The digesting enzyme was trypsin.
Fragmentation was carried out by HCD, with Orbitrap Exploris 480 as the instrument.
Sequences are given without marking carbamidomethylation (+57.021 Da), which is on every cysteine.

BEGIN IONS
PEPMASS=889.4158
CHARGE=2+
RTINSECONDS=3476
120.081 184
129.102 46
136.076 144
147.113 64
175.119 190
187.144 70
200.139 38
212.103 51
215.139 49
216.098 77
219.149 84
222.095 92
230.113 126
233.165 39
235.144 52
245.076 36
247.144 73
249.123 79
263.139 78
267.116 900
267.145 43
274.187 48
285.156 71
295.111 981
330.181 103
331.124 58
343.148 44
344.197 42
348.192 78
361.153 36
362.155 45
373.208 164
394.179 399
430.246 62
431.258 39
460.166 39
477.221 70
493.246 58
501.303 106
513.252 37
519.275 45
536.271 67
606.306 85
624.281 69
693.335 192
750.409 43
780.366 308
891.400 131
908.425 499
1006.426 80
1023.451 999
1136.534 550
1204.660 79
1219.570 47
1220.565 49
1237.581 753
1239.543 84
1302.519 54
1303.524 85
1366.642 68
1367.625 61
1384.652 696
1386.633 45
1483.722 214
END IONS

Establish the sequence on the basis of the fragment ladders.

For precursor m/z 889.4158 and charge 2+: neutral mass 1776.817 Da.

y ions, from the C-terminus, starting at water plus a proton (19.018):
y1 175.119: +156.101 = R
y2 274.187: +99.068 = V
y4 519.275: +245.088 = possibly M + N (order not shown)
y5 606.306: +87.031 = S
y6 693.335: +87.029 = S
y7 780.366: +87.031 = S
y8 908.425: +128.059 = Q
y9 1023.451: +115.026 = D
y10 1136.534: +113.083 = L/I
y11 1237.581: +101.047 = T
y12 1384.652: +147.071 = F
y13 1483.722: +99.070 = V
Subtracting the last y ion from MH+: 294.10 = possibly F + M(+15.99), or M + Y (order not shown)

b-ion series, N-terminus onward, starting at 1.007 (a proton):
b2 295.111: +294.104 = possibly F + M(+15.99), or M + Y (order not shown)
b3 394.179: +99.068 = V

Reading, N- to C-terminus: <gap 294.104>VFTLDQSSS<gap 245.088>VR (unresolved stretches are given as masses). L = Leu or Ile.

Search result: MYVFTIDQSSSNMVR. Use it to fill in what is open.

The gap of 294.104 is MY, calculated 294.104.
The gap of 245.088 is NM, calculated 245.083.
Total: 1776.817 Da calculated, 1776.817 Da from the precursor.

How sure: very strong, 99%
Explained peaks: 120.081 imm F | 136.076 imm Y | 175.119 y1 | 187.144 int TI-CO | 215.139 int TI | 216.098 int QS | 219.149 int VF-CO | 235.144 int YV-CO | 247.144 int VF | 249.123 int FT | 263.139 int YV | 267.116 a2 | 274.187 y2 | 295.111 b2 | 330.181 int VFT-H2O | 331.124 int DQS | 348.192 int VFT | 394.179 b3 | 519.275 y4 | 606.306 y5 | 624.281 b5-H2O | 693.335 y6 | 780.366 y7 | 891.400 y8-NH3 | 908.425 y8 | 1006.426 y9-NH3 | 1023.451 y9 | 1136.534 y10 | 1219.570 y11-H2O | 1220.565 y11-NH3 | 1237.581 y11 | 1366.642 y12-H2O | 1367.625 y12-NH3 | 1384.652 y12 | 1483.722 y13